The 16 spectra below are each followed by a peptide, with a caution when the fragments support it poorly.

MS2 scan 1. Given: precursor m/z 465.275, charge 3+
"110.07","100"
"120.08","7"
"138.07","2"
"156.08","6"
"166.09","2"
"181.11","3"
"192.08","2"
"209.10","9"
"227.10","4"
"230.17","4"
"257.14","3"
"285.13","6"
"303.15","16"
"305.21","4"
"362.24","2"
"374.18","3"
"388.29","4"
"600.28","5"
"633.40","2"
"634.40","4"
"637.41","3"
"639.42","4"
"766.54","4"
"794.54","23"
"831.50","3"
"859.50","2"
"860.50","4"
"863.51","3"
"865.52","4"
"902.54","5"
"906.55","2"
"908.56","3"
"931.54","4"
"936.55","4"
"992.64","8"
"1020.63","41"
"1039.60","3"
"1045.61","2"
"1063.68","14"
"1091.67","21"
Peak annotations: [(166.09, "y1 +F"), (303.15, "y2 +H"), (374.18, "y3 +A"), (600.28, "y5 +PE"), (362.24, "b1 +(tmtpro)-G"), (794.54, "b2 +K(tmtpro)"), (1020.63, "b4 +PE"), (1091.67, "b5 +A"), (285.13, "y2-H2O"), (766.54, "a2"), (992.64, "a4"), (1063.68, "a5"), (181.11, "internal-AH-CO"), (209.10, "internal-AH"), (227.10, "internal-PE"), (110.07, "immonium H"), (120.08, "immonium F"), (305.21, "intact tag")]
Sequence: (tmtpro)-GK(tmtpro)PEAHF (98%)
Bonds covered: 5 of 6
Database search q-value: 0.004

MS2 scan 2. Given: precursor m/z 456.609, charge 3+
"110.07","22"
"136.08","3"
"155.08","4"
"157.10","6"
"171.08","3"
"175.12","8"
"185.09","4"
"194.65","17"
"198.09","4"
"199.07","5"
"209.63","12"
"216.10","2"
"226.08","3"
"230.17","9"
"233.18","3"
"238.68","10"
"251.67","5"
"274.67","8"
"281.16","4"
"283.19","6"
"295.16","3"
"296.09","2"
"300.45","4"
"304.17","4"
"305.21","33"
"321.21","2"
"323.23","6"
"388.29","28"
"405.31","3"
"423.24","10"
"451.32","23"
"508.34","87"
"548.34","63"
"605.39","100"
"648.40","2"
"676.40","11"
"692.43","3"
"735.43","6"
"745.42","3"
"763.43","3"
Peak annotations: [(451.32, "y1 +K(tmtpro)"), (508.34, "y2 +G"), (605.39, "y3 +P"), (692.43, "y4 +S"), (548.34, "b2 +K(tmtpro)D"), (274.67, "b2^2+"), (676.40, "b3 +Q"), (763.43, "b4 +S"), (745.42, "b4-H2O"), (405.31, "a1"), (648.40, "a3"), (735.43, "a4"), (155.08, "internal-PG"), (157.10, "internal-SP-CO"), (185.09, "internal-SP"), (198.09, "internal-QS-H2O"), (216.10, "internal-QS"), (305.21, "intact tag")]
Sequence: K(tmtpro)DQSPGK(tmtpro) (75%)

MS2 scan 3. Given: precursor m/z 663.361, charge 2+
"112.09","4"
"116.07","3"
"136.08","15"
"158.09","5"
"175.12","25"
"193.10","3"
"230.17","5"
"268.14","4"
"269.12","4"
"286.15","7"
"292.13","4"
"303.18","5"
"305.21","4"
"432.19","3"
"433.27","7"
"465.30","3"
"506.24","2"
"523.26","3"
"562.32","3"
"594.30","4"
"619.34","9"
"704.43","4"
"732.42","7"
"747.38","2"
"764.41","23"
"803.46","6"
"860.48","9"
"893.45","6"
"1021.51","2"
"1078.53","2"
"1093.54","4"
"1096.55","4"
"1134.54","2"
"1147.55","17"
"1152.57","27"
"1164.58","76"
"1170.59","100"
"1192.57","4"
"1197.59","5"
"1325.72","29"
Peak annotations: [(175.12, "y1 +R"), (303.18, "y2 +Q"), (523.26, "y4 +GY"), (594.30, "y5 +A"), (764.41, "y7 +GL"), (893.45, "y8 +E"), (433.27, "b1 +(tmtpro)-Q"), (562.32, "b2 +E"), (619.34, "b3 +G"), (732.42, "b4 +L"), (803.46, "b5 +A"), (860.48, "b6 +G"), (158.09, "y1-NH3"), (286.15, "y2-NH3"), (506.24, "y4-NH3"), (747.38, "y7-NH3"), (704.43, "a4"), (1325.72, "parent"), (292.13, "internal-AGY"), (112.09, "immonium R-NH3"), (136.08, "immonium Y"), (305.21, "intact tag")]
Sequence: (tmtpro)-QEGLAGYQR (99%)
Bonds covered: 8 of 8
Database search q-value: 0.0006
Taxon: Homo sapiens

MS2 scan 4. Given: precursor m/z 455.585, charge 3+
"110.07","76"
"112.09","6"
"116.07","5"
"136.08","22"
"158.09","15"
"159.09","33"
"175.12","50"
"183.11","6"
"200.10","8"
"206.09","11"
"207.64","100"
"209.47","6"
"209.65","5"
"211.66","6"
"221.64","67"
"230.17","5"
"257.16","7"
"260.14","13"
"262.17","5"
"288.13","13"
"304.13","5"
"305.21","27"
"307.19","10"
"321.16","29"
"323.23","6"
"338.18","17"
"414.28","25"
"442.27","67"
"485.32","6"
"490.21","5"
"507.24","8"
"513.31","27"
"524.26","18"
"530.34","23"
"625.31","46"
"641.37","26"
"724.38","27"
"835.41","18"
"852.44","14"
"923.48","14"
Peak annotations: [(175.12, "y1 +R"), (338.18, "y2 +Y"), (524.26, "y3 +W"), (625.31, "y4 +T"), (724.38, "y5 +V"), (852.44, "y6 +Q"), (923.48, "y7 +A"), (442.27, "b1 +(tmtpro)-H"), (221.64, "b1^2+"), (513.31, "b2 +A"), (257.16, "b2^2+"), (641.37, "b3 +Q"), (158.09, "y1-NH3"), (321.16, "y2-NH3"), (507.24, "y3-NH3"), (835.41, "y6-NH3"), (414.28, "a1"), (485.32, "a2"), (200.10, "internal-AQ"), (260.14, "internal-TW-CO"), (288.13, "internal-TW"), (110.07, "immonium H"), (112.09, "immonium R-NH3"), (136.08, "immonium Y"), (159.09, "immonium W"), (305.21, "intact tag")]
Sequence: (tmtpro)-HAQVTWYR (99%)
Bonds covered: 7 of 7
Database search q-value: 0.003
Taxon: Homo sapiens

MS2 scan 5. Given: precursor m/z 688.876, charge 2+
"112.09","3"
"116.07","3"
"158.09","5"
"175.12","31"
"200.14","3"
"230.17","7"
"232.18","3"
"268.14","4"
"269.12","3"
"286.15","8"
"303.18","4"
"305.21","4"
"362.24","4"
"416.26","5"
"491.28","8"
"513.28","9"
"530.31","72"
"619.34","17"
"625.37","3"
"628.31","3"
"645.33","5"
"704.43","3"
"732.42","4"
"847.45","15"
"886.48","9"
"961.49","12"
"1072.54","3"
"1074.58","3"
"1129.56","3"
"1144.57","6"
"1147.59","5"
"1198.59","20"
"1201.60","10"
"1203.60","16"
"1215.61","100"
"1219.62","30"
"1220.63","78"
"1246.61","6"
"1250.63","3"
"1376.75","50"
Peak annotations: [(175.12, "y1 +R"), (303.18, "y2 +Q"), (416.26, "y3 +L"), (530.31, "y4 +N"), (645.33, "y5 +D"), (886.48, "y7 +QI"), (362.24, "b1 +(tmtpro)-G"), (491.28, "b2 +E"), (619.34, "b3 +Q"), (732.42, "b4 +I"), (847.45, "b5 +D"), (961.49, "b6 +N"), (1074.58, "b7 +L"), (158.09, "y1-NH3"), (286.15, "y2-NH3"), (513.28, "y4-NH3"), (628.31, "y5-NH3"), (704.43, "a4"), (1376.75, "parent"), (112.09, "immonium R-NH3"), (305.21, "intact tag")]
Sequence: (tmtpro)-GEQIDNLQR (99%)
Bonds covered: 8 of 8
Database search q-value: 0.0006

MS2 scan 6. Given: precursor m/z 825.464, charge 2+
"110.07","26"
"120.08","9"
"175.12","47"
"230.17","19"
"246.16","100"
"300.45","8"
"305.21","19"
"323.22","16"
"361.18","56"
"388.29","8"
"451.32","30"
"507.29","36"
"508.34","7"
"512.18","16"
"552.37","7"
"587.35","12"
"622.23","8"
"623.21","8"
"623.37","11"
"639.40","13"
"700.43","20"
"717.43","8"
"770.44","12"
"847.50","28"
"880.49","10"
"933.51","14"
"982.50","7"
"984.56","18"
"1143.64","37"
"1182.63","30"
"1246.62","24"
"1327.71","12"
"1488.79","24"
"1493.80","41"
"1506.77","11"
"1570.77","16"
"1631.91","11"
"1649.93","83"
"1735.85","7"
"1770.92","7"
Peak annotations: [(451.32, "y1 +K(tmtpro)"), (552.37, "y2 +T"), (639.40, "y3 +S"), (770.44, "y4 +M"), (933.51, "y5 +Y"), (1143.64, "y7 +PL"), (507.29, "b1 +(tmtpro)-W(ox)"), (717.43, "b3 +PL"), (880.49, "b4 +Y"), (1649.93, "parent"), (305.21, "intact tag")]
Sequence: (tmtpro)-W(ox)PLYMSTK(tmtpro) (90%)
Bonds covered: 6 of 7
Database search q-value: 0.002
Taxon: Homo sapiens

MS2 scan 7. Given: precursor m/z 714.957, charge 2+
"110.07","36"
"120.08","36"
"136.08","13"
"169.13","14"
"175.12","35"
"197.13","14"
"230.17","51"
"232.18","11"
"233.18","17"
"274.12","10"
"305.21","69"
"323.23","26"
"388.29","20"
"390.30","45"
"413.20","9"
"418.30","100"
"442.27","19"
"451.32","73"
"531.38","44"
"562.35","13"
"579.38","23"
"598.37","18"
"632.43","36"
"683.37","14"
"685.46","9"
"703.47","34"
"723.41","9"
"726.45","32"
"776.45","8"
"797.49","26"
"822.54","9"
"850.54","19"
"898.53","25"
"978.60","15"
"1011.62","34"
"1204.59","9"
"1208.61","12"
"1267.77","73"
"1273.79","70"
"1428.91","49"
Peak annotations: [(451.32, "y1 +K(tmtpro)"), (579.38, "y2 +Q"), (726.45, "y3 +F"), (797.49, "y4 +A"), (898.53, "y5 +T"), (1011.62, "y6 +L"), (418.30, "b1 +(tmtpro)-I"), (531.38, "b2 +L"), (632.43, "b3 +T"), (703.47, "b4 +A"), (850.54, "b5 +F"), (978.60, "b6 +Q"), (562.35, "y2-NH3"), (685.46, "b4-H2O"), (390.30, "a1"), (822.54, "a5"), (1428.91, "parent"), (120.08, "immonium F"), (305.21, "intact tag")]
Sequence: (tmtpro)-ILTAFQK(tmtpro) (99%)
Bonds covered: 6 of 6
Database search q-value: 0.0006
Taxon: Homo sapiens

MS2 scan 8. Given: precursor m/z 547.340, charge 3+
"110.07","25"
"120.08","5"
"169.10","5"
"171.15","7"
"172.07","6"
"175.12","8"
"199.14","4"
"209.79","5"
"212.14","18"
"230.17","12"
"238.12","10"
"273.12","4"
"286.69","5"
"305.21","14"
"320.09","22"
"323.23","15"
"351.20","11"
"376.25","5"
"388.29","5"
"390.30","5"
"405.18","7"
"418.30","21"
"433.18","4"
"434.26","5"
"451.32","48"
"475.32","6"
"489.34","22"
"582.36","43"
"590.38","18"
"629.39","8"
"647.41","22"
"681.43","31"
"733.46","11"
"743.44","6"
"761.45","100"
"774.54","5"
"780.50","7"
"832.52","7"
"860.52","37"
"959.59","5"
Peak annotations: [(451.32, "y1 +K(tmtpro)"), (582.36, "y2 +M"), (681.43, "y3 +V"), (780.50, "y4 +V"), (418.30, "b1 +(tmtpro)-L"), (489.34, "b2 +A"), (590.38, "b3 +T"), (647.41, "b4 +G"), (761.45, "b5 +N"), (860.52, "b6 +V"), (959.59, "b7 +V"), (629.39, "b4-H2O"), (743.44, "b5-H2O"), (390.30, "a1"), (733.46, "a5"), (832.52, "a6"), (171.15, "internal-VV-CO"), (172.07, "internal-GN"), (199.14, "internal-VV"), (273.12, "internal-TGN"), (305.21, "intact tag")]
Sequence: (tmtpro)-LATGNVVVMK(tmtpro) (99%)
Bonds covered: 9 of 9
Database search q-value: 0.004
Taxon: Homo sapiens

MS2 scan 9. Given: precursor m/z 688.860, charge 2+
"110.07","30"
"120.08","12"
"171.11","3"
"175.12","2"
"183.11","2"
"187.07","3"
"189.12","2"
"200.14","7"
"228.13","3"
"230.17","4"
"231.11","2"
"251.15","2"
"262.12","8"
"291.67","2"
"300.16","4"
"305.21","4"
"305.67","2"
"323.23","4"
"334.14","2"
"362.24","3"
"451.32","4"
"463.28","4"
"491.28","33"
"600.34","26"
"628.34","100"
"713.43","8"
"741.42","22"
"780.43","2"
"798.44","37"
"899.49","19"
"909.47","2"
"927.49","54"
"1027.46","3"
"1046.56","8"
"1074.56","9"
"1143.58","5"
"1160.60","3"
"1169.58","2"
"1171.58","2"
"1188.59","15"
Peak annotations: [(189.12, "y2 +LG"), (362.24, "b1 +(tmtpro)-G"), (491.28, "b2 +E"), (628.34, "b3 +H"), (741.42, "b4 +L"), (798.44, "b5 +G"), (927.49, "b6 +E"), (1074.56, "b7 +F"), (1188.59, "b8 +N"), (171.11, "y2-H2O"), (780.43, "b5-H2O"), (909.47, "b6-H2O"), (1171.58, "b8-NH3"), (463.28, "a2"), (600.34, "a3"), (713.43, "a4"), (899.49, "a6"), (1046.56, "a7"), (1160.60, "a8"), (187.07, "internal-GE"), (200.14, "internal-NL-CO"), (228.13, "internal-NL"), (251.15, "internal-HL"), (262.12, "internal-FN"), (300.16, "internal-LGE"), (334.14, "internal-GEF"), (110.07, "immonium H"), (120.08, "immonium F"), (305.21, "intact tag")]
Sequence: (tmtpro)-GEHLGEFNLG (99%)
Bonds covered: 8 of 9
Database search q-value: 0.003
Taxon: Homo sapiens

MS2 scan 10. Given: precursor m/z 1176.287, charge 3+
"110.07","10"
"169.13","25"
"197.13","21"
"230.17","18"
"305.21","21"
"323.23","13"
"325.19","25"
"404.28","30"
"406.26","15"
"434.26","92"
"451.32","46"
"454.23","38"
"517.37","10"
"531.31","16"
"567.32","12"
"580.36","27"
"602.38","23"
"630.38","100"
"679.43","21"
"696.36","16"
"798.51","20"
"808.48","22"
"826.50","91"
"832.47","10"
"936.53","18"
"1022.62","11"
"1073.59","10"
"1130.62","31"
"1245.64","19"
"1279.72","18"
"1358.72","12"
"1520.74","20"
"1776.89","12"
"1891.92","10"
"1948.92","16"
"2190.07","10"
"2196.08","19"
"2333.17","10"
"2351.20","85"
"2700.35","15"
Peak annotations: [(451.32, "y1 +K(tmtpro)"), (580.36, "y2 +E"), (679.43, "y3 +V"), (808.48, "y4 +E"), (936.53, "y5 +Q"), (1073.59, "y6 +H"), (1130.62, "y7 +G"), (1245.64, "y8 +D"), (1358.72, "y9 +L"), (1776.89, "y13"), (1891.92, "y14 +D"), (2700.35, "y21"), (434.26, "b1 +(tmtpro)-E"), (531.31, "b2 +P"), (630.38, "b3 +V"), (826.50, "b5 +PV"), (1022.62, "b7 +PV"), (1279.72, "b9 +QE"), (406.26, "a1"), (602.38, "a3"), (798.51, "a5"), (169.13, "internal-PV-CO"), (197.13, "internal-PV"), (325.19, "internal-PVQ"), (454.23, "internal-PVQE"), (567.32, "internal-PVQEI"), (696.36, "internal-PVQEIE"), (110.07, "immonium H"), (305.21, "intact tag")]
Sequence: (tmtpro)-EPVPVPVQEIEIDSTTELDGHQEVEK(tmtpro) with an M+1 precursor (99%)
Bonds covered: 17 of 25
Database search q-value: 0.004
Taxon: Homo sapiens

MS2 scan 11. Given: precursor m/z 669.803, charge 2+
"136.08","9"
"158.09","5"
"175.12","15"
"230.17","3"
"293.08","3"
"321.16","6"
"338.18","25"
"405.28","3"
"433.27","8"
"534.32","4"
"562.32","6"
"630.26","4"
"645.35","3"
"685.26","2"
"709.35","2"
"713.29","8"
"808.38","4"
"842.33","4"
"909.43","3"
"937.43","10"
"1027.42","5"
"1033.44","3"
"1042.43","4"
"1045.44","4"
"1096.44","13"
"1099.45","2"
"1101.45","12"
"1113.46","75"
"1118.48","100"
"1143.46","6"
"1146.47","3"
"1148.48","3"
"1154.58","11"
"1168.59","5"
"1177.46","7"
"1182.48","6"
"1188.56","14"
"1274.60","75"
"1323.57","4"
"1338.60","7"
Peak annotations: [(175.12, "y1 +R"), (338.18, "y2 +Y"), (630.26, "y4 +M(diox)E"), (433.27, "b1 +(tmtpro)-Q"), (562.32, "b2 +E"), (709.35, "b3 +M(ox)"), (158.09, "y1-NH3"), (321.16, "y2-NH3"), (713.29, "y5-CH4SO"), (842.33, "y6-CH4SO"), (645.35, "b3-CH4SO"), (808.38, "b4-CH4SO"), (937.43, "b5-CH4SO"), (1146.47, "b6-H2O"), (405.28, "a1"), (534.32, "a2"), (1338.60, "parent"), (136.08, "immonium Y")]
Sequence: (tmtpro)-QEM(ox)M(diox)EYR (90%)
Bonds covered: 5 of 6
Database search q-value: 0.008
Taxon: Homo sapiens

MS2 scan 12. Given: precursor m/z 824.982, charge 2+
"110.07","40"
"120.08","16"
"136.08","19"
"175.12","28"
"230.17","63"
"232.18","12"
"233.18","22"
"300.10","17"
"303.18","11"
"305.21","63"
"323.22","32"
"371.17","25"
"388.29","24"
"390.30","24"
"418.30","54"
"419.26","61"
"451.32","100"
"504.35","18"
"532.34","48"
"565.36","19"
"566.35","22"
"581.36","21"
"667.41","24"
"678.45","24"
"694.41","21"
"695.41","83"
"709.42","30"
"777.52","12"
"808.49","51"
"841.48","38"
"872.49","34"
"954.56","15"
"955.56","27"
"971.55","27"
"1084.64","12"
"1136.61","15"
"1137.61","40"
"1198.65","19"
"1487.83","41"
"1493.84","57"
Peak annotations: [(451.32, "y1 +K(tmtpro)"), (566.35, "y2 +D"), (694.41, "y3 +Q"), (841.48, "y4 +F"), (954.56, "y5 +I"), (419.26, "b1 +(tmtpro)-N"), (532.34, "b2 +L"), (695.41, "b3 +Y"), (808.49, "b4 +I"), (955.56, "b5 +F"), (1198.65, "b7 +QD"), (504.35, "a2"), (667.41, "a3"), (120.08, "immonium F"), (136.08, "immonium Y"), (305.21, "intact tag")]
Sequence: (tmtpro)-NLYIFQDK(tmtpro) (99%)
Bonds covered: 7 of 7
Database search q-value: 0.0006

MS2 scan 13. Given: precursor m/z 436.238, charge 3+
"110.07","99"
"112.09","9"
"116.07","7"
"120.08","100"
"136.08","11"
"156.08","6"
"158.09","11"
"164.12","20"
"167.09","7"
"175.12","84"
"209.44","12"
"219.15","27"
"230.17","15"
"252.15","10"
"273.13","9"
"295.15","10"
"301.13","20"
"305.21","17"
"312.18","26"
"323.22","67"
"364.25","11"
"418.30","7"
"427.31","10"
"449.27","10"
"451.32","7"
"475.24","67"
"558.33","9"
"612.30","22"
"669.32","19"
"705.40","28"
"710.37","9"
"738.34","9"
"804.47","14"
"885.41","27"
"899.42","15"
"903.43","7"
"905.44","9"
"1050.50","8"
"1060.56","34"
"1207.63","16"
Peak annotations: [(175.12, "y1 +R"), (312.18, "y2 +H"), (475.24, "y3 +Y"), (612.30, "y4 +H"), (669.32, "y5 +G"), (158.09, "y1-NH3"), (295.15, "y2-NH3"), (738.34, "y6-H2O"), (885.41, "y7-H2O"), (273.13, "internal-HY-CO"), (301.13, "internal-HY"), (110.07, "immonium H"), (112.09, "immonium R-NH3"), (120.08, "immonium F"), (136.08, "immonium Y"), (305.21, "intact tag")]
Sequence: (tmtpro)-VFSGHYHR (99%)
Bonds covered: 5 of 7
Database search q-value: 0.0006
Taxon: Homo sapiens

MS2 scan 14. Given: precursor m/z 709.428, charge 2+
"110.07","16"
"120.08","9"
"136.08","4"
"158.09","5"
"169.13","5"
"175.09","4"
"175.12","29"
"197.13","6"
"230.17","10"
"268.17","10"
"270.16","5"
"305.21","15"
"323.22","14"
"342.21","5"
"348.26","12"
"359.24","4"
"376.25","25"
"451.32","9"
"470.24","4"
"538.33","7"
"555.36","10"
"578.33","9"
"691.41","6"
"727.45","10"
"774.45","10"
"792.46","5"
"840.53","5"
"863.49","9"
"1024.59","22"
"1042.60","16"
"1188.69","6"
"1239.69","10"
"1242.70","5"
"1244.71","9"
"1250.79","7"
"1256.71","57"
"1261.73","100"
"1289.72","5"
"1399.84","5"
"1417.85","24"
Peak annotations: [(175.12, "y1 +R"), (359.24, "y3 +AL"), (555.36, "y5 +PV"), (727.45, "y7 +TA"), (840.53, "y8 +I"), (1042.60, "y9 +W(ox)"), (376.25, "b1 +(tmtpro)-A"), (578.33, "b2 +W(ox)"), (691.41, "b3 +I"), (792.46, "b4 +T"), (863.49, "b5 +A"), (158.09, "y1-NH3"), (342.21, "y3-NH3"), (538.33, "y5-NH3"), (1024.59, "y9-H2O"), (774.45, "b4-H2O"), (348.26, "a1"), (1417.85, "parent"), (268.17, "internal-APV"), (305.21, "intact tag")]
Sequence: (tmtpro)-AW(ox)ITAPVALR (90%)
Bonds covered: 7 of 9
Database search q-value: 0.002
Taxon: Homo sapiens

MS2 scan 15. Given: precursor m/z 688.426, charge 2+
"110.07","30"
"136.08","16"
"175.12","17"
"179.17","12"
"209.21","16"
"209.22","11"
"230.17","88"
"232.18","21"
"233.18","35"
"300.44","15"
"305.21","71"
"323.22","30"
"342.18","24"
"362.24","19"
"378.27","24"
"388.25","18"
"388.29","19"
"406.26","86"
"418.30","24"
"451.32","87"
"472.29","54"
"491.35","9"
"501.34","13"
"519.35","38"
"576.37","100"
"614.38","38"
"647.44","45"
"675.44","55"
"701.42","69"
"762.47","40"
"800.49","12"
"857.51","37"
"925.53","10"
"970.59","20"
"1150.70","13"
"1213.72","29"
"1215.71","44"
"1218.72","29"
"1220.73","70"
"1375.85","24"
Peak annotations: [(451.32, "y1 +K(tmtpro)"), (614.38, "y2 +Y"), (701.42, "y3 +S"), (800.49, "y4 +V"), (857.51, "y5 +G"), (970.59, "y6 +L"), (406.26, "b1 +(tmtpro)-T"), (519.35, "b2 +L"), (576.37, "b3 +G"), (675.44, "b4 +V"), (762.47, "b5 +S"), (925.53, "b6 +Y"), (501.34, "b2-H2O"), (378.27, "a1"), (491.35, "a2"), (647.44, "a4"), (1375.85, "parent"), (136.08, "immonium Y"), (305.21, "intact tag")]
Sequence: (tmtpro)-TLGVSYK(tmtpro) (99%)
Bonds covered: 6 of 6
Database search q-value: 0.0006
Taxon: Homo sapiens

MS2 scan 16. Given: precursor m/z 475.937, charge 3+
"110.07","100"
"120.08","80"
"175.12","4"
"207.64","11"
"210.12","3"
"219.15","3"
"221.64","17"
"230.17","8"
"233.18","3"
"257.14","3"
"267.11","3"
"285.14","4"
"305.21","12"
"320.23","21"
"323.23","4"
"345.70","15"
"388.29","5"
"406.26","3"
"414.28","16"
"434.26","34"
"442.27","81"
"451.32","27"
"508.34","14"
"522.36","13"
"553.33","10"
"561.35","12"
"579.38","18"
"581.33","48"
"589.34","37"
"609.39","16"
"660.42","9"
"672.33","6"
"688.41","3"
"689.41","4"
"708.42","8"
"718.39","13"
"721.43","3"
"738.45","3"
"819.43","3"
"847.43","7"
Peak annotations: [(451.32, "y1 +K(tmtpro)"), (508.34, "y2 +G"), (579.38, "y3 +A"), (581.33, "b2 +(tmtpro)-IM(diox)"), (847.43, "b4 +EH"), (553.33, "a2"), (819.43, "a4"), (110.07, "immonium H"), (305.21, "intact tag")]
Sequence: (tmtpro)-IM(diox)EHAGK(tmtpro) (60%); else (tmtpro)-IM(diox)HEAGK(tmtpro) (30%)

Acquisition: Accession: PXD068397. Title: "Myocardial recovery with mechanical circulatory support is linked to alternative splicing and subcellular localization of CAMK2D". Species sampled: Homo sapiens. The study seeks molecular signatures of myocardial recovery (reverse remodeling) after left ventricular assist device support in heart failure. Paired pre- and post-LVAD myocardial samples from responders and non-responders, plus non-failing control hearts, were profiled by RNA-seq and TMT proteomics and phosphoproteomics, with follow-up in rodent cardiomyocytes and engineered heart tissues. The peptides come from proteins digested with trypsin. Instrument: Q Exactive HF-X. Fragment peaks have been charge-reduced to 1+ wherever their charge could be determined.